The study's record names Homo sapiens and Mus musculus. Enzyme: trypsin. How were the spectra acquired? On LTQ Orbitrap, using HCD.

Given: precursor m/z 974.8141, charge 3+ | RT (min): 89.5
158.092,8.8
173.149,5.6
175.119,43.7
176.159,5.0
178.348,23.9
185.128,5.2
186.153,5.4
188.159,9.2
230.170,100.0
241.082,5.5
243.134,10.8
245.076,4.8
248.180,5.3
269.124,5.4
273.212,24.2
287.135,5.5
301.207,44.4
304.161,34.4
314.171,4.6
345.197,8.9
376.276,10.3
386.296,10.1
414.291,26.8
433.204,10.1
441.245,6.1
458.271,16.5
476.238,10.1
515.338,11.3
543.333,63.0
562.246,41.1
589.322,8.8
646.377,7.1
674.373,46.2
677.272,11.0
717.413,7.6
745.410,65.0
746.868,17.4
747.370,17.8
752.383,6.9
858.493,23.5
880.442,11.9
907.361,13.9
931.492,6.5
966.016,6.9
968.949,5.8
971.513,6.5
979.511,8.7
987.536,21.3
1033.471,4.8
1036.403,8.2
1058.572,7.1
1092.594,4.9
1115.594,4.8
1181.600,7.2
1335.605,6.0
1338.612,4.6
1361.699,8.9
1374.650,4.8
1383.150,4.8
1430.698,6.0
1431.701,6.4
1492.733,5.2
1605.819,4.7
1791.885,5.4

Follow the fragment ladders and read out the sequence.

The uncharged mass of the precursor at m/z 974.8141 (3+) is 2921.420 Da.

y ladder from the C-terminus, baseline water + proton = 19.018:
y1 175.119: +156.101 = R
y2 304.161: +129.042 = E
y3 433.204: +129.043 = E
y4 562.246: +129.042 = E
y5 677.272: +115.026 = D
y7 907.361: +230.089 = a gap that could be E + T, or M + V
y8 1036.403: +129.042 = E
y10 1492.733: +456.330 = a gap that could be K(+229.16) + V
The gap from the last y ion to the whole peptide (MH+) is 1429.69, which corresponds to a stretch that the mass alone does not identify

The b series is read from the N-terminus and starts from a proton (1.007):
b1 301.207: +300.200 = A with the terminal +229.16
b2 414.291: +113.084 = L/I
b3 543.333: +129.042 = E
b4 674.373: +131.040 = M
b5 745.410: +71.037 = A
b6 858.493: +113.083 = L/I
b7 987.536: +129.043 = E
b8 1058.572: +71.036 = A
b9 1115.594: +57.022 = G
b ion 1430.698: +315.104 = a gap that could be E + W

Result: [+229.1629]-ALEMALEAG{315.104}{456.330}E{230.089}DEEER, incomplete where a mass is shown. L = Leu or Ile.

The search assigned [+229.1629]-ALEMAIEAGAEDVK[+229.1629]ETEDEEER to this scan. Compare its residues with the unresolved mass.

The gap of 315.104 is AED, calculated 315.107.
The gap of 456.330 is VK[+229.1629], calculated 456.326.
The gap of 230.089 is TE, calculated 230.090.
Peptide mass: 2921.422 Da (calculated).

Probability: 99%
Peak labels:
175.119  y1+
304.161  y2+
433.204  y3+
562.246  y4+
677.272  y5+
907.361  y7+
1036.403  y8+
1492.733  y10+
746.868  y10++
301.207  b1+
414.291  b2+
543.333  b3+
674.373  b4+
745.410  b5+
858.493  b6+
987.536  b7+
1058.572  b8+
1115.594  b9+
1430.698  b12+
1374.650  b21++
158.092  y1-NH3+
287.135  y2-NH3+
273.212  a1+
386.296  a2+
515.338  a3+
646.377  a4+
717.413  a5+
185.128  int(AI)
243.134  int(LE)
245.076  int(ED)
314.171  int(AIE)
230.170  intact tag
747.370  y10++ iso1
1431.701  b12+ iso1
Probably mixed in: [+229.1629]-DMLYQVLAAEEPSVR (2+), giving y4+ 458.271, b2+ 476.238, b3+ 589.322, b4+ 752.383, b5+ 880.442, y9+ 971.513, b6+ 979.511, b7+ 1092.594, y12+ 1361.699, y14+ 1605.819